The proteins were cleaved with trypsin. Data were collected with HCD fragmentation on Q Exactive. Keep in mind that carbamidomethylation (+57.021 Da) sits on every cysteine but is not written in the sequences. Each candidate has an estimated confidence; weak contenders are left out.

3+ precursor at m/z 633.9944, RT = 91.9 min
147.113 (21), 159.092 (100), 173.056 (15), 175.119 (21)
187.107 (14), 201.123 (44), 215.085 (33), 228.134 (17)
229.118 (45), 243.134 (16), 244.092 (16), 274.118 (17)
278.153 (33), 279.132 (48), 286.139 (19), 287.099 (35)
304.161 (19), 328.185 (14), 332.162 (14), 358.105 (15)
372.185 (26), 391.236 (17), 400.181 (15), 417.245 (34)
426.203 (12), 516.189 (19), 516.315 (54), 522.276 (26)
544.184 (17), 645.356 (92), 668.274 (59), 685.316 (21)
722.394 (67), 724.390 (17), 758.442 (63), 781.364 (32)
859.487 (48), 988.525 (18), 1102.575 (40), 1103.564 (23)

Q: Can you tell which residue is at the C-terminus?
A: The residue is arginine (R).

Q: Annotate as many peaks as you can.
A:
ion	m/z
y1 +R	175.119
y2 +E	304.161
y3 +L	417.245
y4 +V	516.315
y5 +E	645.356
y6 +L	758.442
y7 +T	859.487
y8 +E	988.525
y9 +N	1102.575
b2 +GD	173.056
b3 +N	287.099
b4 +L	400.181
b7 +ADV	685.316
b8-NH3	781.364
a4	372.185
int. EV-CO	201.123
int. NL	228.134
int. EV	229.118
int. LE	243.134
int. NE	244.092
int. ADV	286.139
int. DVI	328.185

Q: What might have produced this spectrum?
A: GDNLADVINETLEVLER [near certain]